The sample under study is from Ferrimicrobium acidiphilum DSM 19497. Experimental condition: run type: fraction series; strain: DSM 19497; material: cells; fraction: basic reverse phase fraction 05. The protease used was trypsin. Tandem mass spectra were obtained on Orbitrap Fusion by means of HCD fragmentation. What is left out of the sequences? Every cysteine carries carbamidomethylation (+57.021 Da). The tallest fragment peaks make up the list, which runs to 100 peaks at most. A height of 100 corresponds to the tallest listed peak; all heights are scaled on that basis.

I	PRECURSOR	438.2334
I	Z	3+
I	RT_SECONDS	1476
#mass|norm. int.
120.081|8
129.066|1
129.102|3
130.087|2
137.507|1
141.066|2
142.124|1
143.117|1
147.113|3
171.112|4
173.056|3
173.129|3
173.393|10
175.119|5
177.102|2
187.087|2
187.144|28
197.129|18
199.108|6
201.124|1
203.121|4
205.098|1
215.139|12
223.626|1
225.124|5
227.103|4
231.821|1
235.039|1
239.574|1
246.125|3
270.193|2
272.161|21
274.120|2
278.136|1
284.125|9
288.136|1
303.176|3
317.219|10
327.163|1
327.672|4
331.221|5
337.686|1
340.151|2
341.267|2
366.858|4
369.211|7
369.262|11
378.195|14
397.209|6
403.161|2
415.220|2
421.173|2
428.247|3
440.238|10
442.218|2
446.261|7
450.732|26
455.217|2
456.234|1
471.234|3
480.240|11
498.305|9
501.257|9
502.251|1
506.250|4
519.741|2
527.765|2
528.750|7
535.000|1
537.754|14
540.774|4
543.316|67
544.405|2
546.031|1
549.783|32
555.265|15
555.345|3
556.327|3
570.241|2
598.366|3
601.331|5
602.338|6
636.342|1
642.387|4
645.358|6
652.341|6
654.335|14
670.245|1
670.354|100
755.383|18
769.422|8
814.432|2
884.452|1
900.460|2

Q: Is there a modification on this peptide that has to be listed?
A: Modifications to report: none.

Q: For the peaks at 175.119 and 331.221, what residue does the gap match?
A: Taking the difference yields 156.102, in agreement with arginine (R), residue mass 156.101.

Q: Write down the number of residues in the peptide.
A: 11 residues.

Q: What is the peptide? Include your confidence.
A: {"TLPTPELDDRR": "99%"}

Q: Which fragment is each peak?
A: [(175.12, "y1"), (331.22, "y2"), (223.63, "y3++"), (337.69, "y5++"), (900.46, "y7"), (450.73, "y7++"), (501.26, "y8++"), (549.78, "y9++"), (366.86, "y9+++"), (215.14, "b2"), (442.22, "y7-NH3++"), (540.77, "y9-H2O++"), (197.13, "b2-H2O"), (187.14, "a2"), (455.22, "int. PELD"), (570.24, "int. PELDD")]
Probable second peptide in the scan: RIVEGDVPEGLK (3+), giving y1 147.11, b2 270.19, y3 317.22, b3 369.26, y4 446.26, b4 498.31, y5 543.32, y6 642.39, b6 670.35, b7 769.42, y8 814.43